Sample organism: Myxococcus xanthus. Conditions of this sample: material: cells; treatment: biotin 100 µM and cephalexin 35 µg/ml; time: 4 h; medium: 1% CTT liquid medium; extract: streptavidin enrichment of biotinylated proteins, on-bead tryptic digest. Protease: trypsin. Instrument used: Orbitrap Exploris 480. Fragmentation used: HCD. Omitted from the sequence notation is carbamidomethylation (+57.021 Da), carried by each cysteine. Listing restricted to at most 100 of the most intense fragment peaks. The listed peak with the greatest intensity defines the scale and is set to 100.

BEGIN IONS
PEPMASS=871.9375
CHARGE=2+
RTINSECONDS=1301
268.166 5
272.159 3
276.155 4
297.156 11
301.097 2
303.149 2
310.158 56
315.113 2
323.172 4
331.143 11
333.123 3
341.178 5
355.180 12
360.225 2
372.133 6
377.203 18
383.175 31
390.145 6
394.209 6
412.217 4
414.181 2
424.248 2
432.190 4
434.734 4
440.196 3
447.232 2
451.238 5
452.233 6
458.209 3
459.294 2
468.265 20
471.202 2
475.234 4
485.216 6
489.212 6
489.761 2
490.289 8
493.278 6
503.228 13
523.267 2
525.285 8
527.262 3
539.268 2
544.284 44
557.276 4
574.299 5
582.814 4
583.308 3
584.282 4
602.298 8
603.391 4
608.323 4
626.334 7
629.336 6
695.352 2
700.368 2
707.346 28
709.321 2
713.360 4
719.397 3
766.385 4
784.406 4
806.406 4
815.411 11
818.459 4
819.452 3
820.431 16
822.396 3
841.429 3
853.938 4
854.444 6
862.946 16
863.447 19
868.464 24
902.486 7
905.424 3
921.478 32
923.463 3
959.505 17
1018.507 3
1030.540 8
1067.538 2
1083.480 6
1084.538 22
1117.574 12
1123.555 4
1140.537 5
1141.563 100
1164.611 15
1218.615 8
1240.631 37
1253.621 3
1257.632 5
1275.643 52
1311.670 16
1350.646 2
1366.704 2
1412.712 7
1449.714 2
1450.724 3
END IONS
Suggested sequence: LGCTAVGYTIYPGSGAR
Confidence: 90%
Modifications: only the fixed ones
Molecular formula: C76H119N21O24S
Calculated monoisotopic mass: 1741.8458 Da
Error: +8.4 ppm
Measured neutral mass: 1741.860 Da
Annotation:
  272.16 internal TAV
  303.15 a3
  315.11 internal CTA-H2O
  331.14 b3
  333.12 internal CTA
  390.15 internal GCTA
  414.18 b4-H2O
  432.19 b4
  447.23 y5
  452.23 y9-H2O 2+
  475.23 a5
  485.22 b5-H2O
  503.23 b5
  527.26 y6-NH3
  544.28 y6
  574.30 a6
  584.28 b6-H2O
  602.30 b6
  707.35 y7
  820.43 y8
  905.42 b9-H2O
  921.48 y9
  1018.51 b10-H2O
  1084.54 y10
  1123.56 y11-H2O
  1141.56 y11
  1240.63 y12
  1311.67 y13
  1412.71 y14